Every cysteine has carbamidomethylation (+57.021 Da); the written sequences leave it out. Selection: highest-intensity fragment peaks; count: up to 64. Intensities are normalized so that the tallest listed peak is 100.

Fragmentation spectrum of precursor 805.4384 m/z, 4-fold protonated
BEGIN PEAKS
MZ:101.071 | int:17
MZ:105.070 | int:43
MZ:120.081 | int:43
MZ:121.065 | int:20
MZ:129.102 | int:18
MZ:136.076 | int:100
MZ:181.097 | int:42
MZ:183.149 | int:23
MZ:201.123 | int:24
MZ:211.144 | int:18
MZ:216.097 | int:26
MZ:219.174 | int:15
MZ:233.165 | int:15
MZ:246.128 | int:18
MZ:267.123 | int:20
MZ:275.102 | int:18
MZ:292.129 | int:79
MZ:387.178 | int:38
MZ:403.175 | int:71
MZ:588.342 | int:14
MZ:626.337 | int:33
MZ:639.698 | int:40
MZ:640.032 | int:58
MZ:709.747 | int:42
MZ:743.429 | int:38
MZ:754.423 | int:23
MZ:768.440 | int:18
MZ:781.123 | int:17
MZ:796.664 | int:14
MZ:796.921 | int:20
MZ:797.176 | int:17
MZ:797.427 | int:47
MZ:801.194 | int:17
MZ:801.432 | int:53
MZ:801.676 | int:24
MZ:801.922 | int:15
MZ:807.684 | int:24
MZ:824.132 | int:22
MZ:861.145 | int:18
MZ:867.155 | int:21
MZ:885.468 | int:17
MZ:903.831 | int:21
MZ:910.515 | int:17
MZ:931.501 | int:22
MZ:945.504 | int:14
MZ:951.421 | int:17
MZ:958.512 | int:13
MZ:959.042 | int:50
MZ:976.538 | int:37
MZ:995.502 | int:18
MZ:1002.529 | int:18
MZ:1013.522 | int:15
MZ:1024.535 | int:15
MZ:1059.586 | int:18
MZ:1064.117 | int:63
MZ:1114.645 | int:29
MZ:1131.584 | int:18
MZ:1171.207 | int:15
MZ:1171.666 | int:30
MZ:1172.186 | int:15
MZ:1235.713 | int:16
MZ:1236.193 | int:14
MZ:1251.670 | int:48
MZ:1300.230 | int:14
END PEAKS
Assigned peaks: y6 at 754.423, y11 at 1251.670, y11²⁺ at 626.337, y14²⁺ +KDV at 797.427, y16²⁺ +LL at 910.515, y17²⁺ +P at 959.042, y17³⁺ at 639.698, y19²⁺ +PL at 1064.117, y19³⁺ at 709.747, y20²⁺ +T at 1114.645, y20³⁺ at 743.429, y21³⁺ +L at 781.123, y22²⁺ +E at 1235.713, y22³⁺ at 824.132, y26³⁺ at 976.538, b2 +YQ at 292.129, b2-NH3 at 275.102, b18-NH3²⁺ at 1024.535, b19-H2O²⁺ at 1059.586, int(PL-CO) at 183.149, int(LS) at 201.123, int(PL) at 211.144, int(QS) at 216.097, imm Q at 101.071, imm Y at 136.076, y17³⁺ 13C at 640.032
Top hit: YQSNQQELTPLPLLKDVPASELHELLSR (90%)
Modifications: none | Matched intensity: 52% | Source protein: Serine/threonine-protein phosphatase 2A 56 kDa regulatory subunit beta isoform (PPP2R5B, Q15173) | Location: 52-79 | Organism: Homo sapiens | Precursor neutral mass: 3217.724 Da | Stretches of unproven order: Y1-Q2, S3-Q6, P10-L11, K15-V17, P18-L22, H23-R28

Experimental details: The sample was taken from Homo sapiens. Experimental condition: material: prostate tissue, FFPE radical prostatectomy; extract: whole cell protein extract, FASP digest; method: super-SILAC spike-in, SAX fractionation, Q Exactive. Protease used: trypsin. Fragment ions were generated by HCD.